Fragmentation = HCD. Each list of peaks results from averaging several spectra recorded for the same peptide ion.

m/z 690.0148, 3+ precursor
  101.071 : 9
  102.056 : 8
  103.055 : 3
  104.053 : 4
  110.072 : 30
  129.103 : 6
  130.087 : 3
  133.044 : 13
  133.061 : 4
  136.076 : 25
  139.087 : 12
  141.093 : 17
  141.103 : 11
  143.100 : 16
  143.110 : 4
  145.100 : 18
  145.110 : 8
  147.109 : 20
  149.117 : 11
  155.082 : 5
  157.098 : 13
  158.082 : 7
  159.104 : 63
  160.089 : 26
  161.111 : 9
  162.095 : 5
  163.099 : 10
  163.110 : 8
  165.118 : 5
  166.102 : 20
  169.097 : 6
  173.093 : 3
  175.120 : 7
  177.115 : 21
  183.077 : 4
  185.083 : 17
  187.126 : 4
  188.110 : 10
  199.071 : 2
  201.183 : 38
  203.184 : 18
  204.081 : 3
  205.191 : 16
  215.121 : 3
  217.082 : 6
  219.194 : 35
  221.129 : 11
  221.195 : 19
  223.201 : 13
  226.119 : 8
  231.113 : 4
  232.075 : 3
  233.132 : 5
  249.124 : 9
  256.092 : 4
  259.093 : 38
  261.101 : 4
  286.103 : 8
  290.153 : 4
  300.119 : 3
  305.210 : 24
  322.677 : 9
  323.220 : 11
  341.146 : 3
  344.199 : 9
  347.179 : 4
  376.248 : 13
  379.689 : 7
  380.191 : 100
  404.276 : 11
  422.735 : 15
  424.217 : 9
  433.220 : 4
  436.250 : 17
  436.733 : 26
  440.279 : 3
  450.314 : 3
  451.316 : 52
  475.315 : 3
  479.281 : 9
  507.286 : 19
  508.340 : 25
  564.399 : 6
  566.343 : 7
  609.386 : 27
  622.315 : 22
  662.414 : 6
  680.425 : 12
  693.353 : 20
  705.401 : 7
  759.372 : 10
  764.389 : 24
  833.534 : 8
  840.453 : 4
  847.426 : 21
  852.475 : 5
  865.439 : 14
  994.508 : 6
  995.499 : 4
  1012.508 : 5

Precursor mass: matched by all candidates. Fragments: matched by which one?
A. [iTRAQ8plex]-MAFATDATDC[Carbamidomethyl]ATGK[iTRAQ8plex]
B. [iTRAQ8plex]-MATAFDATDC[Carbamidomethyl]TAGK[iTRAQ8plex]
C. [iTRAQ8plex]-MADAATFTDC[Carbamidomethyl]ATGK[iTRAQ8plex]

[iTRAQ8plex]-MADAATFTDC[Carbamidomethyl]ATGK[iTRAQ8plex], choice C.

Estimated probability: 99%
Ions assigned:
mz,ion
451.316,y1
609.386,y3
508.340,y2
305.210,intact tag
764.389,b5
622.315,b3
847.426,b6-H2O
693.353,b4
507.286,b2
436.250,b1
865.439,b6
133.044,Imm-C(cam)
680.425,y4
994.508,b7-H2O
662.414,y4-H2O
1012.508,b7
104.053,Imm-M
995.499,b7-H2O isotope
840.453,y5